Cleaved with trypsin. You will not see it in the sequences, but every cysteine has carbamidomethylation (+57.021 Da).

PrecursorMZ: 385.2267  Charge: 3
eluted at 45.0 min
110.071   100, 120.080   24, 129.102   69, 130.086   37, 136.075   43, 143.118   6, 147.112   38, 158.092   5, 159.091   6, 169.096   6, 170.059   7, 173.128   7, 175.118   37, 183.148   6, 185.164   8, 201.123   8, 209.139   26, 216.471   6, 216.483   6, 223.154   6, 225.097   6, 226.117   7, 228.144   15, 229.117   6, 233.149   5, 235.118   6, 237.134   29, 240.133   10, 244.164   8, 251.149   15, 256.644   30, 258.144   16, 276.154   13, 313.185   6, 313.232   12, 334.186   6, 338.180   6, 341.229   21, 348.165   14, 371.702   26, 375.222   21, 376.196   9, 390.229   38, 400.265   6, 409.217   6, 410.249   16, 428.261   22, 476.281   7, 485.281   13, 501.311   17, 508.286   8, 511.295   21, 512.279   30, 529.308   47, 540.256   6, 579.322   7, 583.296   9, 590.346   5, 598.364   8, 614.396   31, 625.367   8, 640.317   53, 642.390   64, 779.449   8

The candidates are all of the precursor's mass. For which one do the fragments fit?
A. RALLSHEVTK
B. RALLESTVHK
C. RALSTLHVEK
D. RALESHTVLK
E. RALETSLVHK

RALSTLHVEK, option C. Count of matched b and y ions: 3 for A, 3 for B, 14 for C, 3 for D and 3 for E.

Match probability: 99%
Annotation: 147.112 y1 | 276.154 y2 | 375.222 y3 | 512.279 y4 | 256.644 y4^2 | 625.367 y5 | 313.185 y5^2 | 228.144 b2 | 341.229 b3 | 428.261 b4 | 529.308 b5 | 642.390 b6 | 779.449 b7 | 390.229 b7^2 | 129.102 y1-18 | 130.086 y1-17 | 258.144 y2-18 | 410.249 b4-18 | 511.295 b5-18 | 313.232 a3 | 400.265 a4 | 501.311 a5 | 614.396 a6 | 173.128 int. LS-28 | 201.123 int. LS | 209.139 int. HV-28 | 223.154 int. LH-28 | 229.117 int. VE | 237.134 int. HV | 251.149 int. LH | 110.071 imm H